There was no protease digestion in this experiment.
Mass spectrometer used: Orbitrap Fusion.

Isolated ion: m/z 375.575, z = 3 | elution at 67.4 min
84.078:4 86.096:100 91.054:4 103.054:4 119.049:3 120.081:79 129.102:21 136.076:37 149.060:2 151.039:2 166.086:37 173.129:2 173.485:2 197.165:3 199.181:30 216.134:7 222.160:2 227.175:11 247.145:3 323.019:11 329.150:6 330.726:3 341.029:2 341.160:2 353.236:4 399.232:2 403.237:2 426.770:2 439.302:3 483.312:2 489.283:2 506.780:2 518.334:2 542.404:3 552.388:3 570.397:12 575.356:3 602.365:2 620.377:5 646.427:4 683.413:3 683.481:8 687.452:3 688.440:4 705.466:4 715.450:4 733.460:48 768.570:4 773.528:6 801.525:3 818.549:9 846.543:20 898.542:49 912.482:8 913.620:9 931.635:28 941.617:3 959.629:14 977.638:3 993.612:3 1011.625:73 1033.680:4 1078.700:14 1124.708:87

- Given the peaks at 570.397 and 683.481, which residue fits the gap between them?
  The peaks are 113.084 apart, matching leucine or isoleucine (L/I) with residue mass 113.084.

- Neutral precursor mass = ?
  Multiplying (m/z − 1.00728) by 3 gives a neutral mass of 1123.703 Da.

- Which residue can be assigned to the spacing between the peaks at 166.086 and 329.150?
  The residue mass of tyrosine (Y) is 163.063, which matches the gap of 163.064.

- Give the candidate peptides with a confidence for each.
  LLSKKLIYF (confidence 99%)

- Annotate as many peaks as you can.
  immonium L/I 86.096 | precursor 1124.708 | immonium F 120.081 | y(8) 1011.625 | y(7) 898.542 | y(1) 166.086 | immonium Y 136.076 | a(2) 199.181 | a(8) 931.635 | b(8) 959.629 | b(5) 570.397 | b(2) 227.175 | b(6) 683.481 | internal SK 216.134 | y(2) 329.150 | b(5)-H2O 552.388 | y(8)-H2O 993.612 | a(5) 542.404 | y(5) 683.413 | b(8)-H2O 941.617 | internal KLIY 518.334

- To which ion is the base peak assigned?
  m/z 86.096 is immonium L/I: the immonium ion of leucine or isoleucine.